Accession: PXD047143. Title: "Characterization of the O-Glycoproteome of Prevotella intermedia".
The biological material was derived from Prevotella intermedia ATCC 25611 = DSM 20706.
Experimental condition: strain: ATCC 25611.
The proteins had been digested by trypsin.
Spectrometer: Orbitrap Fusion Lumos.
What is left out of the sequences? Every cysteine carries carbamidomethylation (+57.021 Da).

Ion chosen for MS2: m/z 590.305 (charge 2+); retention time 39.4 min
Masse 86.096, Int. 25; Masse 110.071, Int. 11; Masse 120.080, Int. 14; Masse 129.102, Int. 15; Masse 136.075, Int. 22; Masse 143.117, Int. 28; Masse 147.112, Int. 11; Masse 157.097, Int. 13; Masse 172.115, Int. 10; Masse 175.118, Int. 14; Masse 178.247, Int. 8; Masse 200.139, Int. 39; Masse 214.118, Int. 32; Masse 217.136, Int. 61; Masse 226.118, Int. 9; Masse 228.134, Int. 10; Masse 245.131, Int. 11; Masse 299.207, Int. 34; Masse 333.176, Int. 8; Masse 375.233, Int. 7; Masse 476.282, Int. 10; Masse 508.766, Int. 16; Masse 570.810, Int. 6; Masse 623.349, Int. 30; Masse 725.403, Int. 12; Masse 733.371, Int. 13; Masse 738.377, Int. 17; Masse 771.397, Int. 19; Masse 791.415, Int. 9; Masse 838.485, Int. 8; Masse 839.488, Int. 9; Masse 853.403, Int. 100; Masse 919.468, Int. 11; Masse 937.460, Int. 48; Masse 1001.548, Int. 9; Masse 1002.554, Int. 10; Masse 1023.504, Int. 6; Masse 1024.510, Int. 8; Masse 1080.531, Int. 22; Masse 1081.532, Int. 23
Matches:
1) VGGIN(+0.98)DFTSIR: confident
Modified residues: deamidation on N5 | Formula: C51H82N14O18 | Intensity explained: 45% | Bonds covered: 9 of 10 | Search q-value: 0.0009
Ion assignments: 86.10 [Imm-L/I]; 120.08 [Imm-F]; 129.10 [a2]; 157.10 [b2]; 175.12 [y1]; 214.12 [b3]; 228.13 [int(GGI)]; 375.23 [y3]; 476.28 [y4]; 623.35 [y5]; 738.38 [y6]; 853.40 [y7]; 1023.50 [y9]; 1024.51 [y9 isotope]; 1080.53 [y10]; 1081.53 [y10 isotope]